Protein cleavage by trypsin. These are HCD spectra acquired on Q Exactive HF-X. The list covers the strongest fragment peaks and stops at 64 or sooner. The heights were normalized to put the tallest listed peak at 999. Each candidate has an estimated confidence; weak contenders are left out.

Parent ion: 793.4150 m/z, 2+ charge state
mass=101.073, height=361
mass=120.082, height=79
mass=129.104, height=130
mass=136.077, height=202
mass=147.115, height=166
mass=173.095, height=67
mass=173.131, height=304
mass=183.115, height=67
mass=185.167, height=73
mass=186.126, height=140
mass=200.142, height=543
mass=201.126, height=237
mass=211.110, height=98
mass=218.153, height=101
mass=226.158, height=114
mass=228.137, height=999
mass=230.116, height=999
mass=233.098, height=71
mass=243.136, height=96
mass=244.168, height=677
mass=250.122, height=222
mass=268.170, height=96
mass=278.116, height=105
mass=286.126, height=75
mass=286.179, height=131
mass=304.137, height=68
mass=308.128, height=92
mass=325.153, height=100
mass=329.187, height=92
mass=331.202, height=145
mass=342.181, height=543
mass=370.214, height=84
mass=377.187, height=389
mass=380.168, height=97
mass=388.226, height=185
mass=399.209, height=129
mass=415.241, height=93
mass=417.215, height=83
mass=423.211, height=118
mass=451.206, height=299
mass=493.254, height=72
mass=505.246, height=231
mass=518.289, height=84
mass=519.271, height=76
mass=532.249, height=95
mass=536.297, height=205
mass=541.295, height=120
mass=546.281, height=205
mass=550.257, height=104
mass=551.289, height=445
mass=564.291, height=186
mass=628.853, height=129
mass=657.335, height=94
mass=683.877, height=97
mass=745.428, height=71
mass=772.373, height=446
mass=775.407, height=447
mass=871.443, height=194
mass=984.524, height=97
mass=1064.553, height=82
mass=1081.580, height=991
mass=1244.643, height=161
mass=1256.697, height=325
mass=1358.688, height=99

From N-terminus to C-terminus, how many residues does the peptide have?
Residues: 13.

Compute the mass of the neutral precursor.
It comes to 1584.815 Da, via (m/z − 1.00728) × 2.

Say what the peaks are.
147.115 -> y1; 772.373 -> y6; 871.443 -> y7; 984.524 -> y8; 1081.580 -> y9; 541.295 -> y9++; 1244.643 -> y10; 1358.688 -> y11; 228.137 -> b2; 342.181 -> b3; 505.246 -> b4; 129.104 -> y1-H2O; 1064.553 -> y9-NH3; 211.110 -> b2-NH3; 325.153 -> b3-NH3; 200.142 -> a2; 101.073 -> imm. Q; 136.077 -> imm. Y

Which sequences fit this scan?
NLNYPLVGYQNYK - secure

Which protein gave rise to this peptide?
Peptide ABC transporter substrate-binding protein (KII88_08875, A0AB35G295, Leuconostoc gelidum), residues 517 to 529; the same sequence is also encoded elsewhere (other genes: 2).

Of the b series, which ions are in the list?
b2, b3 and b4.